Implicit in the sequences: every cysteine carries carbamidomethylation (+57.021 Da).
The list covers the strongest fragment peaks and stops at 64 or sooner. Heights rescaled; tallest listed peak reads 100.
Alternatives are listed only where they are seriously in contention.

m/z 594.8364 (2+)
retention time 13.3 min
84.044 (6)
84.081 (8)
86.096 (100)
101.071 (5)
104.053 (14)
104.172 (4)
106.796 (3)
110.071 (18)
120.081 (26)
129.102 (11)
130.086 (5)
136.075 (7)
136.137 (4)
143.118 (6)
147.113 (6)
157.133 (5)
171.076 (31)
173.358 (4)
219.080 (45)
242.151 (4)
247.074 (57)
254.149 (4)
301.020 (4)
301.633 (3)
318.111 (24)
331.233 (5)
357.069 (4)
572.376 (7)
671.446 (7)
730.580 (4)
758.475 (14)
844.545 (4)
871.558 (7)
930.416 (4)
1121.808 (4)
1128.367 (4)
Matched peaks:
84.04: imm Q-NH3
84.08: imm K-NH3
86.10: imm L/I
101.07: imm Q
104.05: imm M
129.10: y1-H2O
130.09: y1-NH3
147.11: y1
219.08: a2
242.15: int IQ
247.07: b2
318.11: b3
331.23: y3
572.38: y5
671.45: y6
758.48: y7
871.56: y8
Assignment: DMALSVIQLAK, probability 0.99
Formula: C52H93N13O16S | Error: -0.1 ppm | Share of listed intensity explained: 70% | Protein's organism: Helicobacter pylori | Observed mass: 1187.658 Da | Residues whose order the peaks leave open: D1-M2, I7-Q8, L9-A10

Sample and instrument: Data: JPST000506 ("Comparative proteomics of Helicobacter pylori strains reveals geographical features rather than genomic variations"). Sample details: organism: Helicobacter pylori. Peptides were generated by digestion with trypsin.